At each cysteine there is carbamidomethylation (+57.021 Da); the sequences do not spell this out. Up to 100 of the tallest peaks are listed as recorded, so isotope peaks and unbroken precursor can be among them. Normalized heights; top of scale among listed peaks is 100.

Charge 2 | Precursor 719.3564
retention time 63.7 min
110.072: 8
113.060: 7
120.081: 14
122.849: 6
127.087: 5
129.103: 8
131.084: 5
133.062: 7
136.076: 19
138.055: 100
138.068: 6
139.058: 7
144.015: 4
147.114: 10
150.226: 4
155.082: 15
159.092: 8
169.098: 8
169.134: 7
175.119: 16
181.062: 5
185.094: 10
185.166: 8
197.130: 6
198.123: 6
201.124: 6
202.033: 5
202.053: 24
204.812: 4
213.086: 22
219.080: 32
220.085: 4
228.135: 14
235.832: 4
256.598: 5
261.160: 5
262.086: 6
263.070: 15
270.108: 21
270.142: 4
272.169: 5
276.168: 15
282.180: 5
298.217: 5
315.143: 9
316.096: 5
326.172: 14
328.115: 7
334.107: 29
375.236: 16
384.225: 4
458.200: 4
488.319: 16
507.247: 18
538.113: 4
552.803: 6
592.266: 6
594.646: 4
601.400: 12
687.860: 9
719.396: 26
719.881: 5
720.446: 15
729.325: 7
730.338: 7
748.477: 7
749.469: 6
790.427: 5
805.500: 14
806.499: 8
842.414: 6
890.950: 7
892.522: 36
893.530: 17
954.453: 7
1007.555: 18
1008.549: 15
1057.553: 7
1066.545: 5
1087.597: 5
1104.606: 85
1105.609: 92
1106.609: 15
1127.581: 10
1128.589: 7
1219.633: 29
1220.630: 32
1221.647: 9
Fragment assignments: 1105.609 y10 isotope, 1104.606 y10, 892.522 y8, 1220.630 y11 isotope, 219.080 b2, 334.107 b3, 1219.633 y11, 270.108 b3-CH4SO, 1007.555 y9, 893.530 y8 isotope, 488.319 y4, 175.119 y1, 375.236 y3, 276.168 y2, 1106.609 y10 2nd isotope, 155.082 b2-CH4SO, 805.500 y7, 120.081 F immonium, 601.400 y5, 806.499 y7 isotope, 748.477 y6, 328.115 int(DPD), 552.803 y10²⁺, 316.096 b3-H2O, 220.085 b2 isotope
Peptide candidates: {"AM(+15.99)DPDSGFLLVTR": "99%"}
Calculated monoisotopic mass: 1436.6970 Da
Precursor mass error: +0.9 ppm
Bonds covered: 11 of 12
Organism: Homo sapiens
Residues whose order the peaks leave open: A1-M2

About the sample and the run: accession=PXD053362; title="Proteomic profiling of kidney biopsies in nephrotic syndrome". Sampled organism(s): Homo sapiens. Recorded for this sample: material: laser-microdissected kidney biopsy tissue (FFPE); clinical group: idiopathic nephrotic syndrome. The proteins had been digested by trypsin. Tandem mass spectra were obtained on Orbitrap Exploris 480 by means of HCD fragmentation.